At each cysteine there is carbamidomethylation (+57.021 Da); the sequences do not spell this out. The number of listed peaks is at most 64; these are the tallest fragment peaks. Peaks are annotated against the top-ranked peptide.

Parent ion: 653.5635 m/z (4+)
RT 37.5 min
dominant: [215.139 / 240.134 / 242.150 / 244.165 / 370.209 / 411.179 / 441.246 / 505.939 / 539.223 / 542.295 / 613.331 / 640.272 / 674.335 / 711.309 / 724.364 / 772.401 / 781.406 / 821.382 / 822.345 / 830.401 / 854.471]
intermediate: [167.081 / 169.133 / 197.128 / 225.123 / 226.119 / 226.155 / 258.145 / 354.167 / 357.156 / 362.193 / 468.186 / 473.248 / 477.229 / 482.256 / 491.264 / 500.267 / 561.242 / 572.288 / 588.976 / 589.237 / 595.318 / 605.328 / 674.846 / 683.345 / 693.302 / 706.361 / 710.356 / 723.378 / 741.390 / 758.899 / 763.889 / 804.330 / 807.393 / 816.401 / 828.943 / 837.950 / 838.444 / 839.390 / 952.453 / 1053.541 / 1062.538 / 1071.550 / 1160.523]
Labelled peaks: 244.165 y2 +PK; 468.186 y4 +GS(+79.97); 539.223 y5 +A; 640.272 y6 +T; 711.309 y7 +A; 952.453 y9 +IQ; 500.267 b4; 1071.550 b9; 830.401 b14++; 226.155 y2-H2O; 370.209 y4-H3PO4; 441.246 y5-H3PO4; 542.295 y6-H3PO4; 613.331 y7-H3PO4; 693.302 y7-H2O; 741.390 y8-H3PO4; 822.345 y8-NH3; 411.179 y8-H2O++; 854.471 y9-H3PO4; 225.123 b2-H2O; 354.167 b3-H2O; 482.256 b4-H2O; 710.356 b6-H2O; 839.390 b7-NH3; 1053.541 b9-H2O; 683.345 b12-H3PO4++; 781.406 b14-H3PO4++; 821.382 b14-H2O++; 837.950 b15-H3PO4++; 215.139 a2; 169.133 int. PV-CO; 197.128 int. PV; 226.119 int. PQ; 240.134 int. EK-H2O; 242.150 int. IQ; 258.145 int. EK; 572.288 int. PMQSK; 589.237 int. PQS(+79.97)PV
Peptide: ELEKPMQSKPQS(+79.97)PVIQATAGS(+79.97)PK
Confidence: favoured
Runners-up: ELEKPMQS(+79.97)KPQSPVIQATAGS(+79.97)PK [outside chance]
Localization is not certain.
Protein match: Brefeldin A-inhibited guanine nucleotide-exchange protein 2 (Arfgef2, A2A5R2) | Protein positions: 207-229

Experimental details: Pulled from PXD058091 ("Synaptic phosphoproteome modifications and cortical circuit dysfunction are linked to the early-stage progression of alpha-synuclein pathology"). Organism(s): Mus musculus. The sample: strain: C57; material: sensorimotor cortex homogenate; treatment: alpha-synuclein preformed fibrils; time: 3 months post-injection; extract: phosphopeptide enrichment (PolyMAC). Protease for the digest: trypsin. The fragmentation method was HCD, and the measurements were made on Orbitrap Fusion Lumos.